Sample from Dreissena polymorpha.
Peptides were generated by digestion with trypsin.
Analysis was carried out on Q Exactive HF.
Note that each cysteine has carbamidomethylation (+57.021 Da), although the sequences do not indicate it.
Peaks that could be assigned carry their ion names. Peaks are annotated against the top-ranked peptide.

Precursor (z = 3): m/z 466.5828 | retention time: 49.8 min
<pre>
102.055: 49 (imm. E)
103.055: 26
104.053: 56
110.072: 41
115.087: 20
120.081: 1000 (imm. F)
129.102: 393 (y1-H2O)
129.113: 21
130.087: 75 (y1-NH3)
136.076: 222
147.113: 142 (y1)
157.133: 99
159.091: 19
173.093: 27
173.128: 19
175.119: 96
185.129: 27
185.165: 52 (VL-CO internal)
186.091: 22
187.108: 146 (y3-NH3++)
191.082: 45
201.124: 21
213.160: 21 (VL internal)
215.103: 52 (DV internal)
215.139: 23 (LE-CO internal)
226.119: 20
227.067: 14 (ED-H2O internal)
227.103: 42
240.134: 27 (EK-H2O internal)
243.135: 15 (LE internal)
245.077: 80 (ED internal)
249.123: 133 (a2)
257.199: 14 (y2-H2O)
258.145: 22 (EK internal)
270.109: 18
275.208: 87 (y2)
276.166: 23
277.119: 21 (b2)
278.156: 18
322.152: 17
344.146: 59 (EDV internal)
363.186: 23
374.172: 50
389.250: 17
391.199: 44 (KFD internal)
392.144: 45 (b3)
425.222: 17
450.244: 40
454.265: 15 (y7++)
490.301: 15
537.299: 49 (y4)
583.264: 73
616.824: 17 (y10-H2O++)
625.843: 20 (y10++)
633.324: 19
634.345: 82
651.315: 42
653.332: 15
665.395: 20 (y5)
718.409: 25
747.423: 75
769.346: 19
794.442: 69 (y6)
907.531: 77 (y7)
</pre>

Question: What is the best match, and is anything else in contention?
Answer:
1) FEDVLEKFDKK, probability 0.99

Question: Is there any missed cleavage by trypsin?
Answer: 2 in total, after K7 and K10.

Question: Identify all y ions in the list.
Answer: y1, y2, y4, y5, y6, y7 and y10.

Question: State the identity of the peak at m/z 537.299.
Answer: Assignment for m/z 537.299: y4, i.e. the last 4 residues (FDKK), charge 1+.

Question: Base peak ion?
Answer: The m/z 120.081 peak is imm. F, meaning the immonium ion of phenylalanine.